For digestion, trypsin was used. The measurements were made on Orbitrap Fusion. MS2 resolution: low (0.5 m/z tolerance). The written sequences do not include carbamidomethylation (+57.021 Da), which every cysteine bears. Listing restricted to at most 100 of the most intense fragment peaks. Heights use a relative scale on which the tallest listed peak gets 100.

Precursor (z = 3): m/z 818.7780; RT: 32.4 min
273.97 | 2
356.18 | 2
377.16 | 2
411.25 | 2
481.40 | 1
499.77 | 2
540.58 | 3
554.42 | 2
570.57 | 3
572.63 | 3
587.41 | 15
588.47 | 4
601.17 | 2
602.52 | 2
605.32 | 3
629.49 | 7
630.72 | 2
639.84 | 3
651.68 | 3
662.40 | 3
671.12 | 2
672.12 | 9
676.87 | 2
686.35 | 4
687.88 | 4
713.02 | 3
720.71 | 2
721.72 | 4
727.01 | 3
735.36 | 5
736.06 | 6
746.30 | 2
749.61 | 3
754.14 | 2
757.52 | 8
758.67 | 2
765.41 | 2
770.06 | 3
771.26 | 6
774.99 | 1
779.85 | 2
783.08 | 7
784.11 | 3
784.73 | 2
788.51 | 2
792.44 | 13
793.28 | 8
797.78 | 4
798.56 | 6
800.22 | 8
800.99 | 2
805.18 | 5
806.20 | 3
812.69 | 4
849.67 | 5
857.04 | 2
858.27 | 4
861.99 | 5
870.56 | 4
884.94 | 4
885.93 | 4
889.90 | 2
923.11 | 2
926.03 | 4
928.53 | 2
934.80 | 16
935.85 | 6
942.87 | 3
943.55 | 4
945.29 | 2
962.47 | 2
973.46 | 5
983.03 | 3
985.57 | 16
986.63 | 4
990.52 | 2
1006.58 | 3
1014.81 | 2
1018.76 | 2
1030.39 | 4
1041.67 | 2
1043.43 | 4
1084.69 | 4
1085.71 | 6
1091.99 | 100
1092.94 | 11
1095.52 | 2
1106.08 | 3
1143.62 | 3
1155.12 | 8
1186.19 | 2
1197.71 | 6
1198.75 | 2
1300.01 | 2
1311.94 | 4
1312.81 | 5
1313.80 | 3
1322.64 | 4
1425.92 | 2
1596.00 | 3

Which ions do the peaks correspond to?
1091.99 [y20^2], 934.80 [b18^2], 985.57 [y9], 587.41 [y5], 757.52 [y7], 1197.71 [y11], 735.36 [b14^2], 849.67 [b16^2], 805.18 [y15^2], 986.63 [y9 M+1], 1084.69 [y10], 686.35 [y6], 1311.94 [y13], 588.47 [y5 M+1], 870.56 [y8], 884.94 [b17^2], 1006.58 [b9], 983.03 [b19^2], 1143.62 [b10], 377.16 [y3], 1198.75 [y11 M+1], 758.67 [y7 M+1]

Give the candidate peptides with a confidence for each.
{"SGKPSIYICHGGLVDLAVPIMVK": "99%"}

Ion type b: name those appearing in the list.
b9, b10, b14, b16, b17, b18 and b19.

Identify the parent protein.
histidine kinase (B2M23_06115, A0A0U3FTR4), residues 78 to 100 (not unique: other genes encoding it, 1).